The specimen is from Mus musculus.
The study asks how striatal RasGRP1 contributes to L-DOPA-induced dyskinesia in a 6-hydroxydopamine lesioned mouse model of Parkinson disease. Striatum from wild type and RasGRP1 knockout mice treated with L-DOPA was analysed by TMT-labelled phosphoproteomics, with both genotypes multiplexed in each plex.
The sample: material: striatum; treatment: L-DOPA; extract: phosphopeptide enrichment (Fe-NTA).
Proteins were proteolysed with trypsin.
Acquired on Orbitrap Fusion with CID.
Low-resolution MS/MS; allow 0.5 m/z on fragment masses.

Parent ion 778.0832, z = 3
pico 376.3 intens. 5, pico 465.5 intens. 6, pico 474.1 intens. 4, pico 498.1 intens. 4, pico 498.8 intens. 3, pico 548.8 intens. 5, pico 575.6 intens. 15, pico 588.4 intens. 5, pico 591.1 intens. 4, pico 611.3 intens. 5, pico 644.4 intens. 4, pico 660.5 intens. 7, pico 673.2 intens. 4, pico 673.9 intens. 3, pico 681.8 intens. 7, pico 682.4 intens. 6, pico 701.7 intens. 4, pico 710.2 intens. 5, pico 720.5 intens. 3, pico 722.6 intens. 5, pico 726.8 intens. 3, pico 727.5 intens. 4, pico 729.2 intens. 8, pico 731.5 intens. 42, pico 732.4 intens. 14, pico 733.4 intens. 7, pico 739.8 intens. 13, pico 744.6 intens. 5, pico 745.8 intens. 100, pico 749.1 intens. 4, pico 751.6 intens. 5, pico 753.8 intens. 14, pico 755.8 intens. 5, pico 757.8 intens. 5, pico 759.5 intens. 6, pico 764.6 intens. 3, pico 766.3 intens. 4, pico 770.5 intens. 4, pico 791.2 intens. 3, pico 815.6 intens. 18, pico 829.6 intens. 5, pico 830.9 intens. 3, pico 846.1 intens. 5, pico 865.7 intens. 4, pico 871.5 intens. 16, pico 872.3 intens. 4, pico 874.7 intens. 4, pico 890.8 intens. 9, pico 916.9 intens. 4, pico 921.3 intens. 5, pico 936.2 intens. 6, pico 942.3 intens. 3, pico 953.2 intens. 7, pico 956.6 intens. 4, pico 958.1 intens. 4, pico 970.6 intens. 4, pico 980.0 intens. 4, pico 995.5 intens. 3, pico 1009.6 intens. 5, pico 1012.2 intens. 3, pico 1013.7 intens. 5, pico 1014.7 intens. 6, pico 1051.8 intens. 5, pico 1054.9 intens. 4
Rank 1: (+229.16)-VFS(+79.97)LDVPDHPTPTGLAK(+229.16) [0.99]
Theoretical neutral mass: 2331.2281 Da; Precursor mass error: -0.2 ppm; Intensity explained: 42%; Bonds covered: 6 of 16; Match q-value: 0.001; Taxon: Mus musculus; Observed mass: 2331.228 Da
Labelled peaks:
376.3	y1
575.6	y9²⁺
731.5	y12²⁺
745.8	precursor-H3PO4³⁺
815.6	y6
871.5	b5
970.6	b6
1013.7	y8